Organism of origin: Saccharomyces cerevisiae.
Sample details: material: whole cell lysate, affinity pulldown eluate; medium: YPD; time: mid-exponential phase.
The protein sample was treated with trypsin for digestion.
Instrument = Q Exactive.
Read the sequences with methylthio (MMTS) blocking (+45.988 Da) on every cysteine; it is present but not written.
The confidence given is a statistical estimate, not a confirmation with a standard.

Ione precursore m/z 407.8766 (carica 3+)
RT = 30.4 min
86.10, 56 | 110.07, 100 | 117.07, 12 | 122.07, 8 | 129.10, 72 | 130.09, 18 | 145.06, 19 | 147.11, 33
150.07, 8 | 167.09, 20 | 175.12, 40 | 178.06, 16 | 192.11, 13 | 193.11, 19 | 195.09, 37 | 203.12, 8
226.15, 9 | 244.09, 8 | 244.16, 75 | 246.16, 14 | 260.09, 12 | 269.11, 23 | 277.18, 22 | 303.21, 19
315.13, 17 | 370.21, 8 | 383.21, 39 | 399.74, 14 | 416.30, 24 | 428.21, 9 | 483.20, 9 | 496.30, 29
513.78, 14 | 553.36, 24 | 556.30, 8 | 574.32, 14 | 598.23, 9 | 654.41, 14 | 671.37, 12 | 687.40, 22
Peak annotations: y1 +R (175.12) | y2 +A (246.16) | y3 +H (383.21) | y3^2 (192.11) | y4 +I (496.30) | y6^2 +DK (370.21) | b2 +HM (269.11) | b4 +VD (483.20) | b5 +D (598.23) | L/I immonium (86.10) | H immonium (110.07)
Candidate: HMVDDKIHAR - 99%
Modifications: none
Calculated monoisotopic mass: 1220.6084 Da
Matched intensity: 37%
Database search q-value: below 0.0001
From protein: DNA-directed RNA polymerase II subunit RPB2 (RPB2, P08518)
Organism: Saccharomyces cerevisiae
Order taken from the database: H1-M2, V3-D4